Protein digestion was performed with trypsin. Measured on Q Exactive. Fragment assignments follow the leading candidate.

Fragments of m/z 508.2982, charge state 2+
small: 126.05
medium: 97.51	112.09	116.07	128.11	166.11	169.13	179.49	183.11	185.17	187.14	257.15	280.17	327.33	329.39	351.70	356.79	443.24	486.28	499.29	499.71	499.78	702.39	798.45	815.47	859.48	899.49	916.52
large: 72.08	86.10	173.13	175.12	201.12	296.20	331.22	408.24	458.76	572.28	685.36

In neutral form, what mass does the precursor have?
A neutral mass of 1014.582 Da follows from (m/z − 1.00728) × 2.

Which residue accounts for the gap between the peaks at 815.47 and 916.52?
Peak-to-peak difference 101.05; matches threonine (T), residue mass 101.05.

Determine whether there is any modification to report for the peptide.
None.

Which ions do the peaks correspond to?
175.12: y(1) +R; 331.22: y(2) +R; 702.39: y(5) +LEE; 351.70: y(5)^2; 815.47: y(6) +L; 408.24: y(6)^2; 916.52: y(7) +T; 458.76: y(7)^2; 201.12: b(2) +VT; 443.24: y(3)-NH3; 572.28: y(4)-NH3; 685.36: y(5)-NH3; 798.45: y(6)-NH3; 899.49: y(7)-NH3; 183.11: b(2)-H2O; 296.20: b(3)-H2O; 173.13: a(2); 499.29: p-H2O^2; 499.78: p-NH3^2; 72.08: immonium V; 86.10: immonium L/I; 112.09: immonium R-NH3

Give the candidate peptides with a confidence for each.
VTLLEERR
Assignment confidence: 95%

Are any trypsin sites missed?
1; cleavage was missed after R7.

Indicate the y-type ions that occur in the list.
y1, y2, y5, y6 and y7.